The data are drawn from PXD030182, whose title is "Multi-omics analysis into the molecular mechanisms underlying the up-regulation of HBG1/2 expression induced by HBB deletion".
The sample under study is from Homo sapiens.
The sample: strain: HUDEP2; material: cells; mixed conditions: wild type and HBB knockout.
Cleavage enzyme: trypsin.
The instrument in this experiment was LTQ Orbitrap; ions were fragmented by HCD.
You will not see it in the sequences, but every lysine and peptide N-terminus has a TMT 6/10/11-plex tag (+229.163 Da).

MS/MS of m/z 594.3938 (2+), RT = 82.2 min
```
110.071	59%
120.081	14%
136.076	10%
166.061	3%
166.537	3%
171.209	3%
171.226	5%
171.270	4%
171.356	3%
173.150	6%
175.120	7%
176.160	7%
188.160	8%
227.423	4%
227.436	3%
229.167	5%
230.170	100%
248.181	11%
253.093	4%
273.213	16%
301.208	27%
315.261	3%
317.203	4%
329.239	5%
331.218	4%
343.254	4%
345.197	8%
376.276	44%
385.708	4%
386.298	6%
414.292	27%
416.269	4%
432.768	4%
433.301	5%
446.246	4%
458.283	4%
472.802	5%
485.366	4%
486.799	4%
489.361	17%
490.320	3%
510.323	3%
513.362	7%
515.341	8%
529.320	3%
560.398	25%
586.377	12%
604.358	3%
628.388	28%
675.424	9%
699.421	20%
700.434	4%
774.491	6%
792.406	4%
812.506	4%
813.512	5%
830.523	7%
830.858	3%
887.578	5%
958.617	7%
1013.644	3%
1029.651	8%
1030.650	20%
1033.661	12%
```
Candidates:
- ALVDALK [low]
- AIVDAIK [low]
Leucine and isoleucine cannot be told apart here.
Peak labels for the leading candidate: [(230.170, "cleaved tag"), (273.213, "a1"), (301.208, "b1"), (376.276, "y1"), (386.298, "a2"), (414.292, "b2"), (485.366, "a3"), (489.361, "y2"), (513.362, "b3"), (560.398, "y3"), (628.388, "b4"), (675.424, "y4"), (699.421, "b5"), (774.491, "y5"), (812.506, "b6"), (887.578, "y6")]